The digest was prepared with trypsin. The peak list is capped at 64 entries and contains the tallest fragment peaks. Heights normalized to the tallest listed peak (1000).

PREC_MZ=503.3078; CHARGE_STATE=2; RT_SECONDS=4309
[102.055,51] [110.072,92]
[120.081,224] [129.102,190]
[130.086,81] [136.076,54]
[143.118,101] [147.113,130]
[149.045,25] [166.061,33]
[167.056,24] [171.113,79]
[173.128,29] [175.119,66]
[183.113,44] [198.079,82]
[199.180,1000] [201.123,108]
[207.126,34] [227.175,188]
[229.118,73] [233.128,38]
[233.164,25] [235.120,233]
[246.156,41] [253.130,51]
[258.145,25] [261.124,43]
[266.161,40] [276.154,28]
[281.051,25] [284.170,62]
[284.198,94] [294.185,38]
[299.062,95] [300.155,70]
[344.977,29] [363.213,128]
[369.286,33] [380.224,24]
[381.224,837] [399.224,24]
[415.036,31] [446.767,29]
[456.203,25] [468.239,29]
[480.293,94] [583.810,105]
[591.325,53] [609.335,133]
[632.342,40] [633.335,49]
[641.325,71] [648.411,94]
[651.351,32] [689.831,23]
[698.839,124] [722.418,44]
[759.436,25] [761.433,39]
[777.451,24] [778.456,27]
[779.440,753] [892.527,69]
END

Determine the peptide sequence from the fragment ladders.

A precursor at m/z 503.3078 with charge 2+ means a neutral mass of 1004.601 Da.

For the y series, read from the C-terminus and start from water plus a proton (19.018):
y1 147.113: +128.095 = K
y2 284.170: +137.057 = H
y3 381.224: +97.054 = P
y4 480.293: +99.069 = V
y5 609.335: +129.042 = E
y6 722.418: +113.083 = L/I
y7 779.440: +57.022 = G
y8 892.527: +113.087 = L/I
From: last y ion; to: whole peptide (MH+); difference: 113.08 = L/I

b ladder (N-terminus first), start = proton (1.007):
b2 227.175: +226.168 = possibly L/I + L/I
b3 284.198: +57.023 = G

The peptide matched here is LIGIEVPHK; its mass is calculated as 1004.602 Da. The steps do not tell L from I, so the letters chosen there are not shown by the ladders.

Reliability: 0.99
Fragment matches:
E immonium	102.06
H immonium	110.07
y1-18	129.10
y1-17	130.09
int. IG-28	143.12
y1	147.11
int. IG	171.11
a2	199.18
int. EV-28	201.12
int. PH-28	207.13
b2	227.18
int. EV	229.12
int. PH	235.12
y2-18	266.16
y2	284.17
b3	284.20
int. GIE	300.16
y3-18	363.21
y3	381.22
int. GIEV	399.22
y8^2	446.77
y4	480.29
y5-18	591.33
y5	609.34
y6	722.42
y7-18	761.43
y7	779.44
y8	892.53